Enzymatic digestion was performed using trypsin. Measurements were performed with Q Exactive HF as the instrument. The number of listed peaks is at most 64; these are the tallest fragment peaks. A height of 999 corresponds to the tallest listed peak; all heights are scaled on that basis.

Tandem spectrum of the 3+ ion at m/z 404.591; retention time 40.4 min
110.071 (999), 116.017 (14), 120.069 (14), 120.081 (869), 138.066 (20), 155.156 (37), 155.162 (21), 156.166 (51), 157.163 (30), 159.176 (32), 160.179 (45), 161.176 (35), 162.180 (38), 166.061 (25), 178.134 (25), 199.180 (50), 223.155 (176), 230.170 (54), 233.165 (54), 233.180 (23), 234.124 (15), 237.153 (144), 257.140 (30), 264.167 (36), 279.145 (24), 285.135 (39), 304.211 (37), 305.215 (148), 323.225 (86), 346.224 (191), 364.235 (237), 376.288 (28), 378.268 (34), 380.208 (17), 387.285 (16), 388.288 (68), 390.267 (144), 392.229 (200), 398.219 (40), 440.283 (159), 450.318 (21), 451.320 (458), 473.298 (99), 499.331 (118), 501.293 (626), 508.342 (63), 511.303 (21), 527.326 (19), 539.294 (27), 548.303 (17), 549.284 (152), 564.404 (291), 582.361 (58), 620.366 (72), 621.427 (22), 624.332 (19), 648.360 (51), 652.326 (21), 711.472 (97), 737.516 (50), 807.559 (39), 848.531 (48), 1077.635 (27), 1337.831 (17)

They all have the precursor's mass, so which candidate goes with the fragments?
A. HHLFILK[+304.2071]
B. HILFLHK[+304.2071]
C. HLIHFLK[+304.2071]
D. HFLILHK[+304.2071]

The answer is HLIHFLK[+304.2071], option C. The b and y ion matches total 4 for A, 4 for B, 7 for C and 4 for D.

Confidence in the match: highly likely, 90%
Peak assignments: 451.320 y_1 +K[+304.2071], 564.404 y_2 +L, 711.472 y_3 +F, 848.531 y_4 +H, 364.235 b_3 +HLI, 501.293 b_4 +H, 648.360 b_5 +F, 346.224 b_3-H2O, 223.155 a_2, 473.298 a_4, 620.366 a_5, 257.140 HF-CO internal, 285.135 HF internal, 398.219 IHF internal, 511.303 LIHF internal, 110.071 immonium H, 120.081 immonium F, 305.215 tag ion